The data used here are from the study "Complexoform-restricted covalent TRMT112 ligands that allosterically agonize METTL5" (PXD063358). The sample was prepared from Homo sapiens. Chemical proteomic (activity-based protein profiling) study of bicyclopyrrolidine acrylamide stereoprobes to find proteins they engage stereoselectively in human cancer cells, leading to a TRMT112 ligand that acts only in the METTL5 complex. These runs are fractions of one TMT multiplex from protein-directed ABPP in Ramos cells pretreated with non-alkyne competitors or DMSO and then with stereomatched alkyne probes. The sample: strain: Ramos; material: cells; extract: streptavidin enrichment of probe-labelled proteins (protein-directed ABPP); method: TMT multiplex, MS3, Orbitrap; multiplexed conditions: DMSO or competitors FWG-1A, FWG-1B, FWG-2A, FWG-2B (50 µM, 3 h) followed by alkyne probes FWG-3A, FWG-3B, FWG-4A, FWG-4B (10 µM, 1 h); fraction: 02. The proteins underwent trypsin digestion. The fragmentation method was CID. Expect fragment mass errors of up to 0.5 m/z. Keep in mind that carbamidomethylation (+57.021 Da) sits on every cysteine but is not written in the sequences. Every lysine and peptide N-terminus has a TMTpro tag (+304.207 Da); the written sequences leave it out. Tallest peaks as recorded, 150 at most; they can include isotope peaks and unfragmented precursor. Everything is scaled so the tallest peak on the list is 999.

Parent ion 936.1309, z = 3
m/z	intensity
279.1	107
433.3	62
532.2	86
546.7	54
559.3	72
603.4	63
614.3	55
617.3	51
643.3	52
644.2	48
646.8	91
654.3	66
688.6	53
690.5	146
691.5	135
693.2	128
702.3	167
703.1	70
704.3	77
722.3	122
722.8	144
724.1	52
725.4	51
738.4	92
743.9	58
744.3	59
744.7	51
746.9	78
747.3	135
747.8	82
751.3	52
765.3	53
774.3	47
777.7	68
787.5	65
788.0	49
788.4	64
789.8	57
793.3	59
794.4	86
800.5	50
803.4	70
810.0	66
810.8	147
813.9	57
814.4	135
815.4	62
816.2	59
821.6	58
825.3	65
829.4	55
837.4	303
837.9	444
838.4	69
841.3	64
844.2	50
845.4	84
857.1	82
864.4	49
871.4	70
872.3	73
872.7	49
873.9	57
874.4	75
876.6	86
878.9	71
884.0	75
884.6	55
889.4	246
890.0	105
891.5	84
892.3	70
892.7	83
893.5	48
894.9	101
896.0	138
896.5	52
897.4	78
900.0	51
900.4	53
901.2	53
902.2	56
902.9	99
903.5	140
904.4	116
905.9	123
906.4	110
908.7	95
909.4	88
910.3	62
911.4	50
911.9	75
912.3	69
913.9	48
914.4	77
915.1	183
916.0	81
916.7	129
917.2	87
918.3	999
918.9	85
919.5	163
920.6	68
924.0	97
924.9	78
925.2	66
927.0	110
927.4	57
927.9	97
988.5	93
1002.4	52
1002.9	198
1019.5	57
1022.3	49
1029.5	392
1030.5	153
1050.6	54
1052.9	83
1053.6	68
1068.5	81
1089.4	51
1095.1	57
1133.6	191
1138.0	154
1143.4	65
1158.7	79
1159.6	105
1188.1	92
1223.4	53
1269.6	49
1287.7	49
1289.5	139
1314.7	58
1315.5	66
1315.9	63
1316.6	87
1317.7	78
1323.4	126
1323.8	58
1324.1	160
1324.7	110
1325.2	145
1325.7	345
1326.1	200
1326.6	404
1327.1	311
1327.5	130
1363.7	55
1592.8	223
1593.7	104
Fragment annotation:
y10+	1029.5
y15++	837.4
b15++	889.4
y19++	1002.9
b10+	1133.6
y7+	702.3
y22++	1138.0
y10+ 13C	1030.5
y13++	722.8
y8-NH3+	814.4
y16++	894.9
b17++	988.5
b24++	1316.6
b3+	532.2
b18++	1052.9
y11+	1158.7
b6+	803.4
b4+	603.4
b2+	433.3
y8-NH3+ 13C	815.4
b12+	1363.7
y12+	1287.7
Proposed peptides:
- GAVAAEGASDTEREEPTESQGLAAR: firm
PTMs: only the fixed ones | Molecular formula: C108[13C]7H189N33[15N]2O46 | Monoisotopic mass: 2805.3701 Da | Share of listed intensity explained: 19% | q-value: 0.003 | Source protein: PHD and RING finger domain-containing protein 1 (PHRF1, Q9P1Y6) | Residues: 907-931 | Species: Homo sapiens | Observed mass: 2805.371 Da | Stretches of unproven order: G1-A2, A5-E6, G7-S9, T11-E12, P16-T17, S19-A24